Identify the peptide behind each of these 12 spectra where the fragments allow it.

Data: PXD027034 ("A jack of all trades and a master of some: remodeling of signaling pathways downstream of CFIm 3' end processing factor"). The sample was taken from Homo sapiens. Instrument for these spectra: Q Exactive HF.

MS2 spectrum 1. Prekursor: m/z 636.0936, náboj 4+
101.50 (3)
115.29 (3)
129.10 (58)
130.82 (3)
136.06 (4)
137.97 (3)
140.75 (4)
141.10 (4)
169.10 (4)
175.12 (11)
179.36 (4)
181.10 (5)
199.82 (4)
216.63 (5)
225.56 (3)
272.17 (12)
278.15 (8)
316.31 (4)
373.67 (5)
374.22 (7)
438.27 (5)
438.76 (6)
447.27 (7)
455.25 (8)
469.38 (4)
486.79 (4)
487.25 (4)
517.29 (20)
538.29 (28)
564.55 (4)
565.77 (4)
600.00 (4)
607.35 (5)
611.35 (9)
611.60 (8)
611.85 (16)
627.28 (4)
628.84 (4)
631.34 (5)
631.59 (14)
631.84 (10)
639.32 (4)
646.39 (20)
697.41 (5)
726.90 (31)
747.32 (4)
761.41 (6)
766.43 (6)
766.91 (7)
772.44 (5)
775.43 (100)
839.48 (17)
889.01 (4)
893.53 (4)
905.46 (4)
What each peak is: -
First choice: none found

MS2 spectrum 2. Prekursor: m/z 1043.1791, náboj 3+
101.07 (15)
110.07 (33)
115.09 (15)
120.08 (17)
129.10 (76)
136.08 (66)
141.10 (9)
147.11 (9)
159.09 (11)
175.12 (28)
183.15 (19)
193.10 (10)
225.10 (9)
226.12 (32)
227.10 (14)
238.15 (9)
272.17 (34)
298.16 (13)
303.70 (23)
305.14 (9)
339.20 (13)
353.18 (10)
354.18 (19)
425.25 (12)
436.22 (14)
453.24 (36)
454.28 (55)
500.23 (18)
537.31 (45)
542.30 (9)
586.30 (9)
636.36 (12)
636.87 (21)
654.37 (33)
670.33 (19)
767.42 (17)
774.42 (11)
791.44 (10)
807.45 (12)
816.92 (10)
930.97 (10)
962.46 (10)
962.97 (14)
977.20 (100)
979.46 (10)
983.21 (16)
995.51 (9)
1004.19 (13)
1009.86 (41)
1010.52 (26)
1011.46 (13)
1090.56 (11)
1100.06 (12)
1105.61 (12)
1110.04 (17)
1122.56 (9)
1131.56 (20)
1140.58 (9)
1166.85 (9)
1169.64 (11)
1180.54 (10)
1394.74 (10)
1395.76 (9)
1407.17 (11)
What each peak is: -
First choice: no confident match

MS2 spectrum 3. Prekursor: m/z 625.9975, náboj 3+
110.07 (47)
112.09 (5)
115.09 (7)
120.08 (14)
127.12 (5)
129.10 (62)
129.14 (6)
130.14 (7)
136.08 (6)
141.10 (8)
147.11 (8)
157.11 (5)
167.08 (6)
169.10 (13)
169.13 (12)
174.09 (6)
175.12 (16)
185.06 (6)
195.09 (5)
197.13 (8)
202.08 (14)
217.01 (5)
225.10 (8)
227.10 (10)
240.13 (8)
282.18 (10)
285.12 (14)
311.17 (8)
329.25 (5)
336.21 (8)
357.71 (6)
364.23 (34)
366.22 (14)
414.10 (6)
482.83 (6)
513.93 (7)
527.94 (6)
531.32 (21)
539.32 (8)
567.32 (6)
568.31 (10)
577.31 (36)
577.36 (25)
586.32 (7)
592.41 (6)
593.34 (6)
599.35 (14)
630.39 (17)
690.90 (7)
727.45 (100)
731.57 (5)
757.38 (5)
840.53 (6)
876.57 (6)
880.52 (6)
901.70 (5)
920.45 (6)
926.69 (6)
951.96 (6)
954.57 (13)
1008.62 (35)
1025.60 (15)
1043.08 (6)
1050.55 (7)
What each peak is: -
First choice: none found

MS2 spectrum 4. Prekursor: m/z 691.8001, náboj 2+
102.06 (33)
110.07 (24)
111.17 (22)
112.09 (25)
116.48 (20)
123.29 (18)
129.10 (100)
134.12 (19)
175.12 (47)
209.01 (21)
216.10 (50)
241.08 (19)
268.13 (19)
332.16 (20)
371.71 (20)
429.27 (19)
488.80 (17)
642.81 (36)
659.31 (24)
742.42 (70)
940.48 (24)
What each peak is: -
First choice: no reliable match

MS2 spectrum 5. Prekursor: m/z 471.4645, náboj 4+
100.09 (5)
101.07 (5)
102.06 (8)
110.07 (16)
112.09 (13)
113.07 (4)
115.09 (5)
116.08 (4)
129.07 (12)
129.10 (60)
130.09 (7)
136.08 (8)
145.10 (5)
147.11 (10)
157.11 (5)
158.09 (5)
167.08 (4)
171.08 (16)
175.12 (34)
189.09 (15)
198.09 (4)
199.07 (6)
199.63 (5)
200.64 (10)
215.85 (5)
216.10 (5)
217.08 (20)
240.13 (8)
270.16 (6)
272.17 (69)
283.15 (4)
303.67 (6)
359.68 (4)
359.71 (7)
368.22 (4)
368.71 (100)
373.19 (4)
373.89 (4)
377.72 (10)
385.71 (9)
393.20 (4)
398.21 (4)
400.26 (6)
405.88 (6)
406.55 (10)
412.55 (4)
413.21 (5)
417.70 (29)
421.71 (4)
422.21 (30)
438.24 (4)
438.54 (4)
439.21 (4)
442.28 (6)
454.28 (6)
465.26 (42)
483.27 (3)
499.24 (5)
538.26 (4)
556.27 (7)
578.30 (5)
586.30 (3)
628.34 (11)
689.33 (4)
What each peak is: -
First choice: unassigned

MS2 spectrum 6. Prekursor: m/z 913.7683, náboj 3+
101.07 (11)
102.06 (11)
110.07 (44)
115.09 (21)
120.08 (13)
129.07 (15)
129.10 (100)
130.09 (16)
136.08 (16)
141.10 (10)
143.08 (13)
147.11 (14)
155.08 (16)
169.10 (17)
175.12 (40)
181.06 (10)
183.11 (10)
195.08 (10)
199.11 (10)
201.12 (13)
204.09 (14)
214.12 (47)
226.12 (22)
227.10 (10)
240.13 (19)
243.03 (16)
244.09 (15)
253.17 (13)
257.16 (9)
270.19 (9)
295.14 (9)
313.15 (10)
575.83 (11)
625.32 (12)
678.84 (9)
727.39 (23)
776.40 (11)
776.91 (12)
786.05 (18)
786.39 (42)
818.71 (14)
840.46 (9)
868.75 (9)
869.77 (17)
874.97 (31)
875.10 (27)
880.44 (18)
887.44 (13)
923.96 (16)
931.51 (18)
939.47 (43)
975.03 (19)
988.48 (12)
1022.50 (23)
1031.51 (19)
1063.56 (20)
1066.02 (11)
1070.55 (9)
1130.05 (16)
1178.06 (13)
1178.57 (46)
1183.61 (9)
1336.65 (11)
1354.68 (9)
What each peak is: -
First choice: unassigned

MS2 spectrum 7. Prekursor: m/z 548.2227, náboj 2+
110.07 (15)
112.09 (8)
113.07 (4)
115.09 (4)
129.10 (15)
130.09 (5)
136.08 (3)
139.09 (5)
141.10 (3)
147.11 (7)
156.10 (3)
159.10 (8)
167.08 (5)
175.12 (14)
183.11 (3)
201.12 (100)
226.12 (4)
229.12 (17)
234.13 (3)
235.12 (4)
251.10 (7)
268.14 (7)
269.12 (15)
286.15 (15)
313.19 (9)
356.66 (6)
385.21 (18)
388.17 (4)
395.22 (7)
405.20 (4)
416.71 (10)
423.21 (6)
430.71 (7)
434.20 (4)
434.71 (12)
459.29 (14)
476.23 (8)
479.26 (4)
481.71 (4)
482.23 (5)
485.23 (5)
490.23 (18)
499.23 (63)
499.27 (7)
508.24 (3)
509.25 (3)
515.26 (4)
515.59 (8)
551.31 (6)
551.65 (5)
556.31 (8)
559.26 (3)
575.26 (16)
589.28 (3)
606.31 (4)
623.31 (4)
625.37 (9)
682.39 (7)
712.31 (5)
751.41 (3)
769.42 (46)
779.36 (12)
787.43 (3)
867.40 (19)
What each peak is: y1 +R (175.12); b2 +ER (286.15); b3 +H (423.21); y5-H3PO4 (575.26); y6-H3PO4 (712.31); y6-H3PO4(2+) (356.66); y7-H3PO4(2+) (434.71); b2-H2O (268.14); b2-NH3 (269.12); b3-H2O (405.20); b4-H2O (476.23); a3 (395.22); prec-H3PO4(2+) (499.23); imm H (110.07); imm R-NH3 (112.09)
First choice: ERHAS[+79.9663]EMR
Estimated confidence: high
Other possibilities: none in contention
Cleavages seen: 3 of 7
Organism: Homo sapiens

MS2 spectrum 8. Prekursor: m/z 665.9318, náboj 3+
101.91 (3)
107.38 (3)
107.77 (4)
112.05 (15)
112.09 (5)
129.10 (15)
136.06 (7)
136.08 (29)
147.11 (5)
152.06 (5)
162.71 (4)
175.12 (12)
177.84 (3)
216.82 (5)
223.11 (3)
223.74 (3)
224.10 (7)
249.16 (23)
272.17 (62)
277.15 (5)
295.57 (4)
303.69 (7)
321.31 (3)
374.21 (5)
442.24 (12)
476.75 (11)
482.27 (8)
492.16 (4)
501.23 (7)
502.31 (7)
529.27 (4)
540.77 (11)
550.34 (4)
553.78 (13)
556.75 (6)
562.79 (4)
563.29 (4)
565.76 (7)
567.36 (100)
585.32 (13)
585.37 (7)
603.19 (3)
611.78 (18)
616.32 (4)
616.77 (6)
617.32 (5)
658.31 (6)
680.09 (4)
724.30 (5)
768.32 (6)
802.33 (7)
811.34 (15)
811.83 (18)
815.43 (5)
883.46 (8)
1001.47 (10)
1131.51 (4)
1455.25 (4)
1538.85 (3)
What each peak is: y1 +R (175.12); y3 +AQ (374.21); y4 +K (502.31); b2 +IY (277.15); y9-H3PO4 (1001.47); y9-H3PO4(2+) (501.23); y10-H3PO4(2+) (565.76); y13-H3PO4(2+) (724.30); y15-H3PO4(2+) (811.34); a2 (249.16); imm R-NH3 (112.09); imm Y (136.08); y15-H3PO4(2+) isotope (811.83)
First choice: IYSSDSDEGS[+79.9663]EEDKAQR
Estimated confidence: high
Other possibilities: none in contention
Cleavages seen: 4 of 16
Organism: Homo sapiens

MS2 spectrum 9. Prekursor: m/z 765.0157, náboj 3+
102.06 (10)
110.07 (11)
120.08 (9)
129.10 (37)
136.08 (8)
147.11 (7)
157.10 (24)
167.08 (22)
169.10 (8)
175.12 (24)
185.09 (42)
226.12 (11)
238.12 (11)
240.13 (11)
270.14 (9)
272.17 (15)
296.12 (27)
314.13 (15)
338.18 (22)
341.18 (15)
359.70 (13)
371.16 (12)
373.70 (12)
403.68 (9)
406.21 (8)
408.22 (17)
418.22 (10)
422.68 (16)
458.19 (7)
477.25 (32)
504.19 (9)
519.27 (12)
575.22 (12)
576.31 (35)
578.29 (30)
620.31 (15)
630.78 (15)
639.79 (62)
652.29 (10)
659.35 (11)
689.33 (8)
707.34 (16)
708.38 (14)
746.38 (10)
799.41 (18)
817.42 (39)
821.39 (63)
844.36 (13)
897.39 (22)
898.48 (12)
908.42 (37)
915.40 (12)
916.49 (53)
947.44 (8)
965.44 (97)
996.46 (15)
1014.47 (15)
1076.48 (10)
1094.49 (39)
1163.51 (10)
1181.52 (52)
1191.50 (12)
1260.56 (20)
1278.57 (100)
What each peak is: -
First choice: unidentified

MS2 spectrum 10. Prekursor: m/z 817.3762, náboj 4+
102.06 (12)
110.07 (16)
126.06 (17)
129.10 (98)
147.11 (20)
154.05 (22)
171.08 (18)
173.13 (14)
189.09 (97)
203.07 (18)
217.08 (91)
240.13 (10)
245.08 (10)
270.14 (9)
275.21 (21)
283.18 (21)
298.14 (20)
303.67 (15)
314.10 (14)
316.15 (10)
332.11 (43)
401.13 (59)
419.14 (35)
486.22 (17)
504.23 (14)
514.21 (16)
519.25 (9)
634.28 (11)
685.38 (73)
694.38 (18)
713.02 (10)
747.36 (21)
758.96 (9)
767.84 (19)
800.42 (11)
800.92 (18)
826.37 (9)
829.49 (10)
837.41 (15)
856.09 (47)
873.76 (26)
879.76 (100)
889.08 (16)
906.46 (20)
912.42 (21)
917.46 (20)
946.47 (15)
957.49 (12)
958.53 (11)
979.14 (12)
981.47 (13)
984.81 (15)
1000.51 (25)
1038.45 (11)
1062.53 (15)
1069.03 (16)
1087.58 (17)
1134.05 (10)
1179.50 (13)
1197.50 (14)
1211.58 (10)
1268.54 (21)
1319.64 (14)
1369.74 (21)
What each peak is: y1 +K (147.11); y2 +K (275.21); y25(3+) (912.42); b2 +SE (217.08); b3 +D (332.11); b4 +S (419.14); y1-H2O (129.10); y7-H3PO4 (829.49); y8-H3PO4 (958.53); y9-H3PO4 (1087.58); y12-H3PO4 (1369.74); y12-H3PO4(2+) (685.38); y14-H3PO4(2+) (800.42); y16-H3PO4(2+) (906.46); y18-H3PO4(2+) (1000.51); y19-H3PO4(2+) (1069.03); b3-H2O (314.10); b4-H2O (401.13); b5-H2O (514.21); a2 (189.09); int. DS (203.07); int. ED (245.08); int. PGK (283.18); int. DSI-H2O (298.14); int. DSI (316.15); imm E (102.06); imm H (110.07); y14-H3PO4(2+) isotope (800.92)
First choice: SEDSIAGSGVEHSTPDTEPGKEESWVS[+79.9663]IKK
Estimated confidence: low
Other possibilities: SEDSIAGSGVEHSTPDTEPGKEES[+79.9663]WVSIKK - low
Same sequence; the site is what is uncertain.
Organism: Homo sapiens

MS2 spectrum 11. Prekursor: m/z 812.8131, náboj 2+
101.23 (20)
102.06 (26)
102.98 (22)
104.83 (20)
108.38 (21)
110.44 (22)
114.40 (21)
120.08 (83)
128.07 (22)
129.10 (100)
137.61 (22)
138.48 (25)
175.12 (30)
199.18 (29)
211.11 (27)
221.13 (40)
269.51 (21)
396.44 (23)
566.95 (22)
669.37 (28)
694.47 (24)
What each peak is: -
First choice: unknown

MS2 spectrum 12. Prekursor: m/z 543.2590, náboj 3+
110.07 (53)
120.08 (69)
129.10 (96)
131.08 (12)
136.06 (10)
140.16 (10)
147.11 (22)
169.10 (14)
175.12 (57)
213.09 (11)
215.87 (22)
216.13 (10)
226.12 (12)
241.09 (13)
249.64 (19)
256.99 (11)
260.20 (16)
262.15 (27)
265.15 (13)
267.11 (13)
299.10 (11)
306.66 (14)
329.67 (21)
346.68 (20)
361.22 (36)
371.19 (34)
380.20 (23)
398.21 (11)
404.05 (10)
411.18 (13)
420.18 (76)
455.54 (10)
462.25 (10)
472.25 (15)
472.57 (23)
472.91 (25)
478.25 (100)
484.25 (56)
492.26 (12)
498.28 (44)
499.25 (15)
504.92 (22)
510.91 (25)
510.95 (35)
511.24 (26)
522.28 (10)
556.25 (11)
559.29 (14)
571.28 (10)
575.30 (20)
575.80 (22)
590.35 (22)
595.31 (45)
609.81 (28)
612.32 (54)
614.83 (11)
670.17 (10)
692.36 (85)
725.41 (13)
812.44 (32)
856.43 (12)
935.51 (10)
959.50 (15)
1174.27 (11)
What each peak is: y1 +R (175.12); y2 +S (262.15); y3 +V (361.22); y4 +H (498.28); y4(2+) (249.64); y5 +N (612.32); y5(2+) (306.66); y6 +I (725.41); y7 +S (812.44); y8 +F (959.50); y10(2+) +SA (559.29); y7-NH3(2+) (398.21); y11-NH3(2+) (614.83); b6-H3PO4 (571.28); imm H (110.07); imm F (120.08)
First choice: ST[+79.9663]NKSAFSINHVSR
Estimated confidence: low
Other possibilities: S[+79.9663]TNKSAFSINHVSR - low
Same sequence; the site is what is uncertain.
Organism: Homo sapiens